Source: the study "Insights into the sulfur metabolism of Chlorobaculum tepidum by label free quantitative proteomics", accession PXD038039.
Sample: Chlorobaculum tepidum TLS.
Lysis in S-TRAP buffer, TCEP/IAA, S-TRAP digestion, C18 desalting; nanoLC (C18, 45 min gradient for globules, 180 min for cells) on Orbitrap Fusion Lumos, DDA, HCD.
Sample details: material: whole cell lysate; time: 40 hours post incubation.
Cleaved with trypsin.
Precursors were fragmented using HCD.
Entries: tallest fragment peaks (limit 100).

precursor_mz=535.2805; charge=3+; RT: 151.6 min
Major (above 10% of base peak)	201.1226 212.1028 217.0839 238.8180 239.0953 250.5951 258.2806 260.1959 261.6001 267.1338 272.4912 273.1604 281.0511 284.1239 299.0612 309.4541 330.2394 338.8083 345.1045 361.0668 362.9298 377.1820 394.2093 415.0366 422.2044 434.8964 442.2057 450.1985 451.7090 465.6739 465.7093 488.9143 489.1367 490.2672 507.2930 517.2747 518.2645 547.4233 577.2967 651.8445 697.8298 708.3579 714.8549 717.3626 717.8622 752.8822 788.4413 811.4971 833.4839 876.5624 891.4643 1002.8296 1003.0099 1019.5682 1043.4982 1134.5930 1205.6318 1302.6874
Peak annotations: 260.1959 is y2, 811.4971 is y7, 1134.5930 is y9, 1205.6318 is y10, 1302.6874 is y11, 651.8445 is y11²⁺, 434.8964 is y11³⁺, 717.3626 is y12²⁺, 752.8822 is y13²⁺, 708.3579 is y12-H2O²⁺, 717.8622 is y12²⁺ 13C
Best hit: VAMPADWPNNLLIK and a sodium ion in place of a proton (+21.982 Da), position not fixed by the fragments
Conf.: 0.90
Protein's organism: Chlorobaculum tepidum; Neutral mass: 1602.820 Da